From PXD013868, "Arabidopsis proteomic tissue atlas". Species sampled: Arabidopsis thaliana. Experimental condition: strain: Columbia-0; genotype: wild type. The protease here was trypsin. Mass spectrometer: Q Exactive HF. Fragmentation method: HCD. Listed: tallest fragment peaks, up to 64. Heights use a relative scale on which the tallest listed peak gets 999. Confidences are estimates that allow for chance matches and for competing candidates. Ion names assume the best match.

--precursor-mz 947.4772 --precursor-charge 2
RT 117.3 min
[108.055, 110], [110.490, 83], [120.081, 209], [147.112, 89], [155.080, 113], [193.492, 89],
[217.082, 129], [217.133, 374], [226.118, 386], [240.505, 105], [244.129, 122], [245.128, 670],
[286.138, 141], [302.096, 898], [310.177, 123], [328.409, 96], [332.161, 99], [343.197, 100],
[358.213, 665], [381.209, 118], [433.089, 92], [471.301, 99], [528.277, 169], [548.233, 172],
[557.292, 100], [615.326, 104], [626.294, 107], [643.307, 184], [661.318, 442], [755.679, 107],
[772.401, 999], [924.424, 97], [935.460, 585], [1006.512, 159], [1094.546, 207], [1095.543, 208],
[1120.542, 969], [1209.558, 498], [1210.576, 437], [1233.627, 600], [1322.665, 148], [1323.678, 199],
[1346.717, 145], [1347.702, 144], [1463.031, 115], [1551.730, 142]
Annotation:
- 120.081: imm(F)
- 147.112: y1
- 217.082: b2
- 217.133: PF-CO internal
- 245.128: PF internal
- 310.177: y2
- 332.161: SPF internal
- 358.213: PFL internal
- 381.209: y3
- 528.277: y4
- 548.233: b5
- 626.294: PFFAY internal
- 643.307: b6-H2O
- 661.318: b6
- 772.401: y6
- 935.460: y7
- 1006.512: y8
- 1120.542: y9
- 1233.627: y10
- 1346.717: y11
Best candidate: TDSPFLINAYPFFAYK
Est. probability: 99%
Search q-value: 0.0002